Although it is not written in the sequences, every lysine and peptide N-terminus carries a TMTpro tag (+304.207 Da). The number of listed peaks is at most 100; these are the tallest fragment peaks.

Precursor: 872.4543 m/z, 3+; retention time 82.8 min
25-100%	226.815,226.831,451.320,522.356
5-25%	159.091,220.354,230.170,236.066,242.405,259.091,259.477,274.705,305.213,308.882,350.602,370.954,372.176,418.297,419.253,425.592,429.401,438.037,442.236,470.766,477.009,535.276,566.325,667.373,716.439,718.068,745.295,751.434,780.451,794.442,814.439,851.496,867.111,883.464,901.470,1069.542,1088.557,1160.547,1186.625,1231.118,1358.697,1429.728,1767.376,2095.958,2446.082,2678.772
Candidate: NFTFSWVAGDLDQNGHAK
Assignment confidence: 0.99
Modified residues: only the fixed ones
Calculated mass: 2614.3425 Da
Bonds covered: 11 of 17
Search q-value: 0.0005
Source protein: Uncharacterized protein (Bd2463, Q6MKD6)
Residues: 87-104
Labelled peaks: [(159.09, "W immonium"), (305.21, "intact tag"), (419.25, "b1"), (451.32, "y1"), (522.36, "y2"), (566.33, "b2"), (667.37, "b3"), (716.44, "y4"), (814.44, "b4"), (883.46, "b5-H2O"), (901.47, "b5"), (1069.54, "b6-H2O"), (1186.63, "b7"), (1358.70, "y10"), (1429.73, "b10")]

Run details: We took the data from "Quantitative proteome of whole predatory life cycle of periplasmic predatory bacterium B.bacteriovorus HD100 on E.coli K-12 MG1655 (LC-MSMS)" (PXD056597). The sample analysed here came from Bdellovibrio bacteriovorus HD100. Experimental condition: strain: HD100 and K-12 MG1655; material: cell pellet; genotype: wild type; medium: Ca/HEPES buffer. Protease used: trypsin. Instrument = Orbitrap Fusion Lumos.